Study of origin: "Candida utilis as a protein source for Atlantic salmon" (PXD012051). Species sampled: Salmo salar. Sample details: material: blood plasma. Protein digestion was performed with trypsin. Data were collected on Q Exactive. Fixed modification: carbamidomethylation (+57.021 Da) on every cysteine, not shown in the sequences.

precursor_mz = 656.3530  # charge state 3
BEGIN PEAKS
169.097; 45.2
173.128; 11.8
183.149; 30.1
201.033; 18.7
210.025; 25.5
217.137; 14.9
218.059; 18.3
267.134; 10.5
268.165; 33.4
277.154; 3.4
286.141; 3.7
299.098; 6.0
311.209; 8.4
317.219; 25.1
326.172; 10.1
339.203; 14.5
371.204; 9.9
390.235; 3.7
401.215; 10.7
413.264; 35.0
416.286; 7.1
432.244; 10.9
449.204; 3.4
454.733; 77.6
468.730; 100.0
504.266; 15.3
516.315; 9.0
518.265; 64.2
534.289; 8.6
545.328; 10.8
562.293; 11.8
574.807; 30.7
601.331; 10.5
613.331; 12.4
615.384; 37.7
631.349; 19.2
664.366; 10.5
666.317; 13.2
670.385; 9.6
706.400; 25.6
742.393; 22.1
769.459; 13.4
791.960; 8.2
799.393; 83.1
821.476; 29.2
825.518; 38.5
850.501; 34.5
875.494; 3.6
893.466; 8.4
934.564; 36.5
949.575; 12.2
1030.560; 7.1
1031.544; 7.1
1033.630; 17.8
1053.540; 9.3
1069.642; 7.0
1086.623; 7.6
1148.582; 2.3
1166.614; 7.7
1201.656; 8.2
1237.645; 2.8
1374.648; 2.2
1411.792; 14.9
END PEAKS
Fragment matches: 850.501 [y8+]; 706.400 [y13++]; 218.059 [b2+]; 1411.792 [y13+]; 949.575 [y9+]; 601.331 [y11++]; 1201.656 [y11+]; 1086.623 [y10+]; 416.286 [y4+]; 875.494 [y17++]
Best hit: GCPAVAPIDHVYGTLGLVK 0.90
PTMs: only the fixed ones
Chemical formula: C89H143N23O25S
Calculated mass: 1966.0346 Da
Share of listed intensity explained: 12%
Bond coverage: 7 of 18
Measured neutral mass: 1966.037 Da